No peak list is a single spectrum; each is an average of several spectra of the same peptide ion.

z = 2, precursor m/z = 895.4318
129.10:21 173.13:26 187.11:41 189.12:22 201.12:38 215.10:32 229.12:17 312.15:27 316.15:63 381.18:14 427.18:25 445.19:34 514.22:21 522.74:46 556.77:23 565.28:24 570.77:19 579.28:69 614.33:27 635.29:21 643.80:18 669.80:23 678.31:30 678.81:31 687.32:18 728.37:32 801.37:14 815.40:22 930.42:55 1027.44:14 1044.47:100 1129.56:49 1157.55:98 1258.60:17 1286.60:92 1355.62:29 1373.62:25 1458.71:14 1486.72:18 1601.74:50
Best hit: LRDTQNSDNIESLDVA [99%]
Modifications: none
Explained intensity: 88%
Protein: Thioredoxin reductase (trxB, P0A9P4)
Species: Escherichia coli
Residues whose order the peaks leave open: L1-Q5, V15-A16
Ion assignments: internal SL-CO = 173.13; internal DV-CO = 187.11; y(2) = 189.12; internal SL = 201.12; internal DV = 215.10; internal LD = 229.12; internal SLD = 316.15; internal ESLD = 445.19; b(9)-NH3++ = 514.22; b(9)++ = 522.74; b(10)-NH3++ = 570.77; b(10)++ = 579.28; b(5) = 614.33; b(11)-NH3++ = 635.29; b(11)++ = 643.80; b(12)-H2O++ = 678.31; b(12)-NH3++ = 678.81; b(12)++ = 687.32; b(6) = 728.37; b(14)++ = 801.37; b(7) = 815.40; b(8) = 930.42; b(9)-NH3 = 1027.44; b(9) = 1044.47; a(10) = 1129.56; b(10) = 1157.55; a(11) = 1258.60; b(11) = 1286.60; b(12)-H2O = 1355.62; b(12) = 1373.62; a(13) = 1458.71; b(13) = 1486.72; b(14) = 1601.74

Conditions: Sample source (organism): Escherichia coli. Which fragmentation method? HCD.